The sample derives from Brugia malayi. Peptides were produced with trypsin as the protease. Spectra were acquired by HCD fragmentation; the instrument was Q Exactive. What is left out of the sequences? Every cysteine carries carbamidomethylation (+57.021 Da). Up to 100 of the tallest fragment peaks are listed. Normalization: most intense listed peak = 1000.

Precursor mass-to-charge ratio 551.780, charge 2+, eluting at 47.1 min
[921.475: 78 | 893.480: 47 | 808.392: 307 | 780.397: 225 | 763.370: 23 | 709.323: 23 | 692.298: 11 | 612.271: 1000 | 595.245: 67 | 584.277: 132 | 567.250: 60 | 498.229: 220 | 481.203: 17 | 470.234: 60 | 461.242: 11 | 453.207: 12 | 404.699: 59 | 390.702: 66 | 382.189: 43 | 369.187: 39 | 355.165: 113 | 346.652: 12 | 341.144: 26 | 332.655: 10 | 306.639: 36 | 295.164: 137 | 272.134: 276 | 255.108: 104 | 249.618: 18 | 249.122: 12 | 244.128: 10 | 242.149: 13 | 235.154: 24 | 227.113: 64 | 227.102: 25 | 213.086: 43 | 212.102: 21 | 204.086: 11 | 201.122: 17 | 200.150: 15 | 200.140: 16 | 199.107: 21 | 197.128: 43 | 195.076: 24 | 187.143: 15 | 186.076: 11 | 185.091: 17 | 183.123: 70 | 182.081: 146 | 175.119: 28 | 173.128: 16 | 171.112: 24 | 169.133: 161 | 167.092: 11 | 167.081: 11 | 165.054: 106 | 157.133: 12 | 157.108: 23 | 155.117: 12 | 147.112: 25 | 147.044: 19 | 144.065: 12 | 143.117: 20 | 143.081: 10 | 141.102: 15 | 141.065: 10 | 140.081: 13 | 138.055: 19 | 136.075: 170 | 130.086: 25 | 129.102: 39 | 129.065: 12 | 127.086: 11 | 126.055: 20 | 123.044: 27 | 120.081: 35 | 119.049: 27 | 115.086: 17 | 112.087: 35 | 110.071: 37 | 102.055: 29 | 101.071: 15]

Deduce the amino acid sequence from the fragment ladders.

The neutral mass calculated from the precursor m/z 551.780 and charge 2+ is 1101.545 Da.

Beginning at a proton (1.007), read the b ions from the N-terminus:
b2 272.134: +271.127 = a gap consistent with D + R
b3 369.187: +97.053 = P
b4 498.229: +129.042 = E
b5 612.271: +114.042 = N
b6 709.323: +97.052 = P
b7 808.392: +99.069 = V
b8 921.475: +113.083 = L/I
Subtract the last b ion from the whole peptide (MH+, less water): 163.07 = Y

Putting the steps together: {271.127}PENPVLY. This is not a full sequence. Each L may be isoleucine.

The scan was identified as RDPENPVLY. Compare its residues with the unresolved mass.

RD weighs 271.128, for the gap of 271.127.
Calculated mass 1101.545 Da; observed 1101.545 Da.

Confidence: firm
Peak labels:
612.271 → b5
808.392 → b7
272.134 → b2
780.397 → a7
498.229 → b4
136.075 → imm. Y
169.133 → int(PV-CO)
182.081 → y1
295.164 → y2
584.277 → a5
355.165 → b6++
255.108 → b2-NH3
921.475 → b8
595.245 → b5-NH3
470.234 → a4
404.699 → b7++
893.480 → a8
213.086 → int(DP)
197.128 → int(PV)
369.187 → b3
306.639 → b5++
112.087 → imm. R-NH3
102.055 → imm. E
341.144 → int(PEN)
227.102 → int(PE)
709.323 → b6
212.102 → int(NP)
199.107 → int(PE-CO)
249.618 → b4++
185.091 → int(DP-CO)
481.203 → b4-NH3
346.652 → b6-NH3++
461.242 → b8++
692.298 → b6-NH3